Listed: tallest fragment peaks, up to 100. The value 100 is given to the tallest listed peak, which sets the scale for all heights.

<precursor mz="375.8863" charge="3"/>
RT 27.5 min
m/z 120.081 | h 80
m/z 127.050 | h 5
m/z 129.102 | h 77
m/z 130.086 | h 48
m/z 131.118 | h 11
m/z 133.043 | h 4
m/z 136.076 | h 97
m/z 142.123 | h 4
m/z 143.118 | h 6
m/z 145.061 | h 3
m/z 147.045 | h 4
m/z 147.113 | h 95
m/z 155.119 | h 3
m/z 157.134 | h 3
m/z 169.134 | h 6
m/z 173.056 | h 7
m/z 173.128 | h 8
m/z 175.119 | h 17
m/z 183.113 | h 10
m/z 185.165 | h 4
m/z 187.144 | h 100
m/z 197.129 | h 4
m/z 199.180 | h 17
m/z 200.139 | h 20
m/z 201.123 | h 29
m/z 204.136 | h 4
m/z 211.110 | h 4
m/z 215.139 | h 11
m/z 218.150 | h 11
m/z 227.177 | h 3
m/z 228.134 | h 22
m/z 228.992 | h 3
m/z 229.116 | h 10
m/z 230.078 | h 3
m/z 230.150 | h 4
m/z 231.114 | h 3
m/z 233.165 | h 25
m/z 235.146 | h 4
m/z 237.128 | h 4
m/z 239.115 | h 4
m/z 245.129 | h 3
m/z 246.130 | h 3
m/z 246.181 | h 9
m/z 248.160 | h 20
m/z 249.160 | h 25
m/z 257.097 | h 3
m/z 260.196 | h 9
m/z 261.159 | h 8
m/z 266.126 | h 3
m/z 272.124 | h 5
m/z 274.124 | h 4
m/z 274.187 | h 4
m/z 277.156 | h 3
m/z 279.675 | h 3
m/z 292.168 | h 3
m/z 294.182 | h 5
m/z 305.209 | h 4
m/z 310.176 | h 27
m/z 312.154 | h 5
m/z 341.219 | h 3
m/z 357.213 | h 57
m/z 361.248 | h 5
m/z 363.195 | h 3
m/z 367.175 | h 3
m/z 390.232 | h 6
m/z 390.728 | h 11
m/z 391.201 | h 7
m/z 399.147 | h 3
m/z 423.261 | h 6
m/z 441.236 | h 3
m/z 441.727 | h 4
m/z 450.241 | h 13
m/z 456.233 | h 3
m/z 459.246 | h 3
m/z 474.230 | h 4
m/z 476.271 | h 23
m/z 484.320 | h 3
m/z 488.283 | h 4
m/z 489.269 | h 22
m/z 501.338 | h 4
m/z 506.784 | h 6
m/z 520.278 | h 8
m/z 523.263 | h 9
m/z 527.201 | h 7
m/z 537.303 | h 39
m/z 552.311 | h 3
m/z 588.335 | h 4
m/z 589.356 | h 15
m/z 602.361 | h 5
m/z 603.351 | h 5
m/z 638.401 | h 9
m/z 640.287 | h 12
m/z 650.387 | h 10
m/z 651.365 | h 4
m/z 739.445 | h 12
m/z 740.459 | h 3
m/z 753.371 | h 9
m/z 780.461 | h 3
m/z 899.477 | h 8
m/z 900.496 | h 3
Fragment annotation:
147.113  y1
260.196  y2
187.144  y3^2
501.338  y4
638.401  y5
739.445  y6
899.477  y7
450.241  y7^2
506.784  y8^2
227.177  b2
753.371  b6
129.102  y1-H2O
130.086  y1-NH3
441.236  y7-H2O^2
441.727  y7-NH3^2
199.180  a2
367.175  internal THQ
399.147  internal C[Carbamidomethyl]TH
527.201  internal C[Carbamidomethyl]THQ
133.043  imm C(cam)
First choice: ILC[Carbamidomethyl]THQLLK [confident]
Modifications: carbamidomethylation on C3; Chemical formula: C50H88N14O13S; Monoisotopic mass: 1124.6376 Da; Explained intensity: 34%; Bond coverage: 8 of 8; Measured neutral mass: 1124.637 Da

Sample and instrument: The sample: organism: Metallosphaera javensis and Candidatus Micrarchaeota ARM-1; material: whole cells; treatment: co-culture with symbiont ARM-1. Cleavage enzyme: trypsin. Acquired on Orbitrap Exploris 480 with HCD.